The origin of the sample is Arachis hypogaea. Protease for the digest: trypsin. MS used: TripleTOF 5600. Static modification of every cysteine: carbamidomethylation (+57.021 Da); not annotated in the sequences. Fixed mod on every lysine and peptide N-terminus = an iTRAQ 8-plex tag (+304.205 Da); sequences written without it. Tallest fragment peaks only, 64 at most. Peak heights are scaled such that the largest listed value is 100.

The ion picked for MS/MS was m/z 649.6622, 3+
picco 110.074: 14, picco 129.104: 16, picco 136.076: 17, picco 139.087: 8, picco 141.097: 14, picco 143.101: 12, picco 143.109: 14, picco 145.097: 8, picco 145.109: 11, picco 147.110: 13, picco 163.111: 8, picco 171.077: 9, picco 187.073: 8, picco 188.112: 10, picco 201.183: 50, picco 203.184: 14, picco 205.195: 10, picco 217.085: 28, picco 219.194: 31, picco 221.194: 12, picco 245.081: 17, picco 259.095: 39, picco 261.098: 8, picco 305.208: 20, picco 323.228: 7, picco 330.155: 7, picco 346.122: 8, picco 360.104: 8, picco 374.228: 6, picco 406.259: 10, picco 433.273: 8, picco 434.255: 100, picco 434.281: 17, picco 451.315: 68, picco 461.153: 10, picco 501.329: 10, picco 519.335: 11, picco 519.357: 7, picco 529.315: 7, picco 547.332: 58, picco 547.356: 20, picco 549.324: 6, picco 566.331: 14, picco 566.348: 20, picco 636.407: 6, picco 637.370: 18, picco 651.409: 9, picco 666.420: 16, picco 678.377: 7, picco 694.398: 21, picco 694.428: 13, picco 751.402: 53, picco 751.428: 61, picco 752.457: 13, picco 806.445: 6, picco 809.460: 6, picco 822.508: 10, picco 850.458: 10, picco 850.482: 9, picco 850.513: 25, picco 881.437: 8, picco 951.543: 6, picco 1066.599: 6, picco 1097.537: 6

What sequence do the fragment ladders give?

Precursor m/z = 649.6622, charge = 3+, neutral mass = 1945.965 Da.

Reading the y ions from the C-terminus, with water plus a proton (19.018) as the start:
y1 451.315: +432.297 = K(+304.21)
y2 566.348: +115.033 = D
y3 637.370: +71.022 = A
y5 881.437: +244.067 = a mass that would fit D + E
From the end of the y ladder to the whole peptide (MH+): 1065.54 = unidentified residues

b series, N-terminal residue first, counted from a proton (1.007):
b1 434.255: +433.248 = E with the terminal +304.21
b2 547.332: +113.077 = L/I
b3 694.398: +147.066 = F
b4 751.428: +57.030 = G
b5 850.513: +99.085 = V
b6 951.543: +101.030 = T

Joining the ladders at b 951.543 and y 881.437: 115.00 = D

The steps fix ELFGVTD(244.067 Da)ADK, where a mass stands for residues that they leave open. Leu and Ile weigh the same, so both are written L.

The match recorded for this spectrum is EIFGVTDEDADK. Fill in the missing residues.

Gap 244.067 -> ED (244.070)
The peptide's calculated mass is 1946.009 Da.

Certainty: 0.99
Ion assignments: 451.315: y1 | 566.348: y2 | 637.370: y3 | 881.437: y5 | 1097.537: y7 | 434.255: b1 | 547.332: b2 | 694.398: b3 | 751.428: b4 | 850.513: b5 | 951.543: b6 | 549.324: y2-NH3 | 406.259: a1 | 519.335: a2 | 666.420: a3 | 346.122: int(TDE) | 360.104: int(DED) | 461.153: int(TDED)